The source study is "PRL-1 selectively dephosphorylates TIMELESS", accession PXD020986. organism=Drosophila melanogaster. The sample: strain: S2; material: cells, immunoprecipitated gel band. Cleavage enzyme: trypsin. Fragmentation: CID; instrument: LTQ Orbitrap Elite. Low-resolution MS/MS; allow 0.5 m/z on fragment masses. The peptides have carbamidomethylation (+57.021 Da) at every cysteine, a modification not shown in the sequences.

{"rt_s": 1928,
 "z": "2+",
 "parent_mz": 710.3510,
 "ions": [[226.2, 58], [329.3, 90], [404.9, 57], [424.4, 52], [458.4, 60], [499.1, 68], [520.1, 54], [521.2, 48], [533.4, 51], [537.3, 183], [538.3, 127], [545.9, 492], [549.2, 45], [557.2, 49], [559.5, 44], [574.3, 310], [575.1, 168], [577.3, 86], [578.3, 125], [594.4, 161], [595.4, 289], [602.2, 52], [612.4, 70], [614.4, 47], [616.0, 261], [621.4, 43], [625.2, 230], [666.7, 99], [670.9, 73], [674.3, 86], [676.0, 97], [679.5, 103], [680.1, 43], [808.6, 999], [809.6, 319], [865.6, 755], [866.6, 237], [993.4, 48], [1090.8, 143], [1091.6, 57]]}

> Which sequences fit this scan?
GNTGPQGPPGVEGPR
Confidence: very strong

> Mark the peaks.
329.3,y3
404.9,y8^2+
424.4,y9-H2O^2+
458.4,y4
537.3,b6-H2O
545.9,y11^2+
574.3,y12^2+
594.4,b7-H2O
595.4,b7-NH3
612.4,b7
614.4,y6
616.0,y13-H2O^2+
625.2,y13^2+
808.6,y8
809.6,y8 isotope
865.6,y9
866.6,y9 isotope
1090.8,y11
1091.6,b12

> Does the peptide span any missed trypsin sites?
None were missed.